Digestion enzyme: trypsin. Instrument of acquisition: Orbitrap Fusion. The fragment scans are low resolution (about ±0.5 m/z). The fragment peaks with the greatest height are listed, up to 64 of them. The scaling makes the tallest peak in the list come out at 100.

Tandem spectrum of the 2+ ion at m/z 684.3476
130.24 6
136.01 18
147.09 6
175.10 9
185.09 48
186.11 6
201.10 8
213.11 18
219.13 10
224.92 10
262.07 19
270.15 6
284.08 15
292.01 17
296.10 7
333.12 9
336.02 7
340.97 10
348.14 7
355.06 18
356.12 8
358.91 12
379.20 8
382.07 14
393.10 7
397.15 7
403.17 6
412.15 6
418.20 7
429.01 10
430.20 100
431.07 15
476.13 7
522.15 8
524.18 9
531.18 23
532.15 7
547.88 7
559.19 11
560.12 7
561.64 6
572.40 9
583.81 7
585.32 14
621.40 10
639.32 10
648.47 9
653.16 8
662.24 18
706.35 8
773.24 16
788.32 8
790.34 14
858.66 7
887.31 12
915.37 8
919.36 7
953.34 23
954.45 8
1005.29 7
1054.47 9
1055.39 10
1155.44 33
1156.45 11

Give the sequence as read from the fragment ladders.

The neutral mass calculated from the precursor m/z 684.3476 and charge 2+ is 1366.681 Da.

y ladder, starting at 19.018 for water plus a proton, read from the C-terminus:
y1 147.09: +128.07 = K/Q
y2 262.07: +114.98 = D
y3 333.12: +71.05 = A
y4 430.20: +97.08 = P
y5 531.18: +100.98 = T
y6 662.24: +131.06 = M
y7 790.34: +128.10 = K/Q
y8 953.34: +163.00 = Y
y9 1054.47: +101.13 = T
y10 1155.44: +100.97 = T
Interval from the last y ion to the full peptide (MH+): 212.25 = tentatively D + P, or L/I + V, order unknown

The b ladder begins at 1.007 (a proton) and is read from the N-terminus:
b2 213.11: +212.10 = tentatively D + P, or L/I + V, order unknown
b 706.35: +493.24 = a gap of unknown composition

These steps get as far as <gap 212.10>TTY(K/Q)MTPAD(K/Q), leaving the gaps open.

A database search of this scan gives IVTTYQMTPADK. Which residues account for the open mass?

IV accounts for the 212.10 gap (calc. 212.152).
Peptide mass: 1366.680 Da (calculated).

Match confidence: 0.99
Matched peaks: 430.20 (y4+); 185.09 (a2+); 1155.44 (y10+); 953.34 (y8+); 531.18 (y5+); 262.07 (y2+); 662.24 (y6+); 213.11 (b2+); 136.01 (imm(Y)); 773.24 (y7-NH3+); 431.07 (y4+ isotope); 790.34 (y7+); 1156.45 (y10+ isotope); 333.12 (y3+); 1054.47 (y9+); 706.35 (b6+); 954.45 (y8+ isotope); 532.15 (y5+ isotope); 397.15 (b4-H2O+); 296.10 (b3-H2O+); 147.09 (y1+); 412.15 (y4-H2O+)